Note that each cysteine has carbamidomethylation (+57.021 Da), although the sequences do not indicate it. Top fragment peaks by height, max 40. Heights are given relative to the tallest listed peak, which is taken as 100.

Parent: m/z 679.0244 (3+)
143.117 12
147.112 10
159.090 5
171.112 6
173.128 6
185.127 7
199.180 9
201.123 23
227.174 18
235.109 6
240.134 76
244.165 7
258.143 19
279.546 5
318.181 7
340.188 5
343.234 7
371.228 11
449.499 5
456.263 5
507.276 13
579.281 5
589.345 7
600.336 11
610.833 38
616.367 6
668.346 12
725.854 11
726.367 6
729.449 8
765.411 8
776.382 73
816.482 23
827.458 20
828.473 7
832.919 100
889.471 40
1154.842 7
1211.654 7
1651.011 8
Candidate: GSLLLTDDAREVFQMALR
Chance of being right: 90%
Alternatives: nothing close
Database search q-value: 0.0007
Protein: Spermidine/putrescine-binding periplasmic protein (potD, P0AFK9)
Protein positions: 161-178
Observed mass: 2034.051 Da
Order taken from the database: G1-L3, A9-V12, F13-R18
Annotation:
m/z 173.128: internal SL-CO
m/z 185.127: internal AL
m/z 199.180: internal LL-CO
m/z 201.123: internal SL
m/z 227.174: internal LL
m/z 240.134: b3-H2O
m/z 258.143: b3
m/z 343.234: a4
m/z 371.228: b4
m/z 610.833: y10(2+)
m/z 668.346: y11(2+)
m/z 725.854: y12(2+)
m/z 765.411: y6
m/z 776.382: y13(2+)
m/z 832.919: y14(2+)
m/z 889.471: y15(2+)

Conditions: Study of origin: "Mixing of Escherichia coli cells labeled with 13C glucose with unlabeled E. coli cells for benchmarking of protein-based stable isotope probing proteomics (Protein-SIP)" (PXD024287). Origin (species): Escherichia coli. SDT lysis at 95 °C, FASP tryptic digestion; 400 ng peptides on a C18 precolumn and 50 cm PepMap C18 EASY-Spray column, 140 min gradient, Q Exactive Plus, MS1 resolution 70,000. Sample conditions: strain: K-12; material: cell pellet; medium: M9 minimal medium with glucose. Digest: trypsin. Precursors were fragmented using HCD; instrument: Q Exactive Plus.